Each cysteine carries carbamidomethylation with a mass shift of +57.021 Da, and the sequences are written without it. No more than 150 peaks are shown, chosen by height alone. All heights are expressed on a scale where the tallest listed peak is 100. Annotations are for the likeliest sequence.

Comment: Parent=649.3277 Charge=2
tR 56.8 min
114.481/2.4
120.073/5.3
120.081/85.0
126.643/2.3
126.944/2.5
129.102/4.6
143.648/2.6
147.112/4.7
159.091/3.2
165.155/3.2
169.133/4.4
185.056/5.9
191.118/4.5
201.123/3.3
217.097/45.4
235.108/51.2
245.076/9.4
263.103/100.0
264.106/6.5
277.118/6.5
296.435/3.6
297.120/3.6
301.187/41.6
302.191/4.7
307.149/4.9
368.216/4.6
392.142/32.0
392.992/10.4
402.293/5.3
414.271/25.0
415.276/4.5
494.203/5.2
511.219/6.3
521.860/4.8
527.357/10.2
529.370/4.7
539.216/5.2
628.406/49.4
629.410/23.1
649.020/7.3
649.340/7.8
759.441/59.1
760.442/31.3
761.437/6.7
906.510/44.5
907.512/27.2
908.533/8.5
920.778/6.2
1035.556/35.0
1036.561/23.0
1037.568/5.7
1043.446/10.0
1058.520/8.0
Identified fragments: y1 +K 147.112 | y3 +GP 301.187 | y4 +L 414.271 | y5 +I 527.357 | y6 +T 628.406 | y7 +M 759.441 | y8 +F 906.510 | y9 +E 1035.556 | b2 +FD 263.103 | b3 +E 392.142 | b4 +F 539.216 | y1-18 129.102 | a2 235.108 | a4 511.219 | int(DE) 245.076 | int(EF) 277.118 | F immonium 120.081 | b2 isotope 264.106 | y3 isotope 302.191 | y4 isotope 415.276 | y6 isotope 629.410 | y7 isotope 760.442 | y8 isotope 907.512 | y9 isotope 1036.561 | y9 2nd isotope 1037.568
Top hit: FDEFMTILGPK (high, 99%)
Formula: C61H92N12O17S
Mass error: -1.2 ppm
Cleavages seen: 8 of 10
Precursor neutral mass: 1296.641 Da
Order not shown by the fragments: F1-D2, G9-P10

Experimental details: Derived from Homo sapiens. Fragment ions were generated by HCD.